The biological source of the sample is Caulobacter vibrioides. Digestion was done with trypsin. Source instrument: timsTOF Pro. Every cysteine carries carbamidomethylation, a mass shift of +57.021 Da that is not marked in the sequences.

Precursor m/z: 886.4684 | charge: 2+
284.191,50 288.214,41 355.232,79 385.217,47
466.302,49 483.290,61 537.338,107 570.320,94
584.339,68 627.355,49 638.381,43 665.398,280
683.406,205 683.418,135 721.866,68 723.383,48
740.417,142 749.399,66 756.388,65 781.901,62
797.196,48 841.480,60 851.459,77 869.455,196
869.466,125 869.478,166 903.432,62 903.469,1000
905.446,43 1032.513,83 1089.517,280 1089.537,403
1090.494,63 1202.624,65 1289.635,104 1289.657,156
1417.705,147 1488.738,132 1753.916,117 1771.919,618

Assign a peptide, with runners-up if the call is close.
VIAAQSIGEPGTQLTMR
Probability: 0.99

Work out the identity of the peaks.
b3 (284.191), b4 (355.232), b5 (483.290), b6 (570.320), b7-H2O (665.398), b7 (683.406), b8 (740.417), y6 (749.399), a9 (841.480), b9-H2O (851.459), b9 (869.478), y8 (903.469), y9 (1032.513), y10 (1089.537), y11 (1202.624), y12 (1289.657), y13 (1417.705), y14 (1488.738), precursor (1771.919)